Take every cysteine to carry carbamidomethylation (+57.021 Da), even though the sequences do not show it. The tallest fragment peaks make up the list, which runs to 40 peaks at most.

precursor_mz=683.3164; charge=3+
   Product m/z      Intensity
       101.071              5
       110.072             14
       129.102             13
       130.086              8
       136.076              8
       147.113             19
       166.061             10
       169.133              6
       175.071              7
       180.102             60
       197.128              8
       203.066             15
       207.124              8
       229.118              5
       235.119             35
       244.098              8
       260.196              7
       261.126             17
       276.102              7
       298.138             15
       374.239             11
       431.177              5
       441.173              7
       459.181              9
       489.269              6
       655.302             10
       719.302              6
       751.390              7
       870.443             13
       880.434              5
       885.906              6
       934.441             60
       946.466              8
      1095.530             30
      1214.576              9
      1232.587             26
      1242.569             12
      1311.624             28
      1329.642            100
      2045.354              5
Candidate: IM[Oxidation]QNTDPHSQEYVDNLK
Reliability: very strong
Elemental formula: C86H134N24O32S
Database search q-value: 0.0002
Protein match: Eukaryotic translation initiation factor 3 subunit C (eif3c, Q6PFQ2)
Residues whose order the peaks leave open: I1-M2, Q3-D6, S9-Q10, Y12-V13
Annotation:
- 101.07: imm(Q)
- 110.07: imm(H)
- 129.10: y1-H2O
- 130.09: y1-NH3
- 136.08: imm(Y)
- 147.11: y1
- 197.13: b2-CH4SO
- 207.12: int PH-CO
- 235.12: int PH
- 260.20: y2
- 261.13: b2
- 276.10: int M[Oxidation]Q
- 374.24: y3
- 459.18: int QNTD
- 489.27: y4
- 655.30: b6-CH4SO
- 719.30: b6
- 751.39: y6
- 880.43: y7
- 885.91: y15-NH3^2
- 1095.53: y9
- 1214.58: y10-H2O
- 1232.59: y10
- 1311.62: y11-H2O
- 1329.64: y11

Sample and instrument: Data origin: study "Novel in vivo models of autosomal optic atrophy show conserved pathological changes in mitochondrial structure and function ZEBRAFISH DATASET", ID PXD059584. The sample was sourced from Danio rerio. Sample details: material: larval heads. The proteins underwent trypsin digestion. Analysis was carried out on Q Exactive. Where isotope peaks gave a fragment's charge, it was converted to its singly charged m/z.